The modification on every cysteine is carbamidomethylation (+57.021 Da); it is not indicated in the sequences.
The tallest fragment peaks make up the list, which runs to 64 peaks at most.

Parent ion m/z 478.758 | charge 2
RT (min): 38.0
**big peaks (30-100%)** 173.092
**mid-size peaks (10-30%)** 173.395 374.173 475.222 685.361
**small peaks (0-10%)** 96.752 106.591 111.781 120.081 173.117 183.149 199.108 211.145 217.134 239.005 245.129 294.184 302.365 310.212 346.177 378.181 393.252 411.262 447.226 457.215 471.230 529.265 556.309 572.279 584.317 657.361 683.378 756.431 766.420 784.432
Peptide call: TPFEPLVPG, 0.99
Mods: none
Theoretical neutral mass: 955.5015 Da
Matched intensity: 84%
Bonds covered: 6 of 8
Peaks accounted for: y2 at 173.092, b2 at 199.108, b3 at 346.177, b4 at 475.222, b5 at 572.279, b6 at 685.361, b7 at 784.432, b4-H2O at 457.215, b7-H2O at 766.420, a4 at 447.226, a6 at 657.361, a7 at 756.431, int(PL-CO) at 183.149, int(PL) at 211.145, int(PF-CO) at 217.134, int(PF) at 245.129, int(PLV) at 310.212, int(PFE) at 374.173, int(PFEP) at 471.230, int(PFEPLV) at 683.378, imm. F at 120.081

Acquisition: The sample is from Ferrimicrobium acidiphilum DSM 19497. Sample conditions: run type: fraction series; strain: DSM 19497; material: cells; fraction: basic reverse phase fraction 08. Digestion protease: trypsin. Fragment spectra were generated by HCD and measured on Orbitrap Fusion.